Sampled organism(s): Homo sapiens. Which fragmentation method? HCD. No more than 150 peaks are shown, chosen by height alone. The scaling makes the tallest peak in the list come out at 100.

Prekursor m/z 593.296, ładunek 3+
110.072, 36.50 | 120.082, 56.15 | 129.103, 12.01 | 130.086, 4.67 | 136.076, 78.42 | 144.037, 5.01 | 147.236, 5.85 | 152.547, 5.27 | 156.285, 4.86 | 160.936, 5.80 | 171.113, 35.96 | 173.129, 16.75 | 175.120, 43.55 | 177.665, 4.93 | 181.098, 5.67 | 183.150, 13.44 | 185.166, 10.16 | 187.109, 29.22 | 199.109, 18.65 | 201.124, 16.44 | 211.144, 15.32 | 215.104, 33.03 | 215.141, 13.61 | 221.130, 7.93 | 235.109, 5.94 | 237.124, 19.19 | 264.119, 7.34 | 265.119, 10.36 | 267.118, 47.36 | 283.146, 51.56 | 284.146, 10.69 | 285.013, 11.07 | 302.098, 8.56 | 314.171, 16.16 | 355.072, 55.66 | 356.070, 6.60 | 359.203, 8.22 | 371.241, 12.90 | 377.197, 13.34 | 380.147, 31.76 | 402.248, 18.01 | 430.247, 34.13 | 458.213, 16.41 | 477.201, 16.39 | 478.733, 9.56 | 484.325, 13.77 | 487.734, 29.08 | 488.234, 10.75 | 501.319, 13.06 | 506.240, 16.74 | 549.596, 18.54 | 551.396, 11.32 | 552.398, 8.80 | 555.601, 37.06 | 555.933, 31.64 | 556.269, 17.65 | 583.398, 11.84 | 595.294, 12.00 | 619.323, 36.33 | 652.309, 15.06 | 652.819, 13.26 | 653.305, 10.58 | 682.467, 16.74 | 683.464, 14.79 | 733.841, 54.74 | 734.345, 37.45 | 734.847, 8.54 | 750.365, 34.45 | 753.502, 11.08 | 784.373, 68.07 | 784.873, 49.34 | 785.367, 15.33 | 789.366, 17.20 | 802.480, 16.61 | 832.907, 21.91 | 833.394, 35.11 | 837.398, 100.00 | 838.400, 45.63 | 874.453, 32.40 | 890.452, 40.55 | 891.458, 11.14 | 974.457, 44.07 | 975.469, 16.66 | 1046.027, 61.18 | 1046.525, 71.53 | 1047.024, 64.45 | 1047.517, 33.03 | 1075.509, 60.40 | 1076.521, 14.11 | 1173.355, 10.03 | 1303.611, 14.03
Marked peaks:
y1 +R	175.120
y3 +AM	377.197
y4 +E	506.240
y5 +L	619.323
y6 +M	750.365
y7 +S	837.398
y8 +H	974.457
y8 2+	487.734
y9 +T	1075.509
y11 +DI	1303.611
y11 2+	652.309
y12 2+ +Y	733.841
y13 2+ +T	784.373
y14 3+ +P	555.601
b2 +LP	211.144
y8-H2O 2+	478.733
a2	183.150
PT-CO internal	171.113
PT-H2O internal	181.098
PT internal	199.109
IT internal	215.141
TY-CO internal	237.124
TY internal	265.119
LEA internal	314.171
TYD internal	380.147
PTYD internal	477.201
imm(H)	110.072
imm(Y)	136.076
y8 2+ M+1	488.234
y14 3+ M+1	555.933
y14 3+ M+2	556.269
y12 2+ M+1	734.345
y12 2+ M+2	734.847
y13 2+ M+1	784.873
y7 M+1	838.400
y8 M+1	975.469
y9 M+1	1076.521
Shortlist:
1. LPTYDITHSMLEAMR - 99%
Formula: C77H124N20O24S2 | Calculated mass: 1776.8539 Da | Bonds covered: 12 of 14 | Protein match: Protein O-glucosyltransferase 3 (POGLUT3, Q7Z4H8) | Taxon: Homo sapiens | Precursor neutral mass: 1776.866 Da | Order taken from the database: D5-I6, A13-M14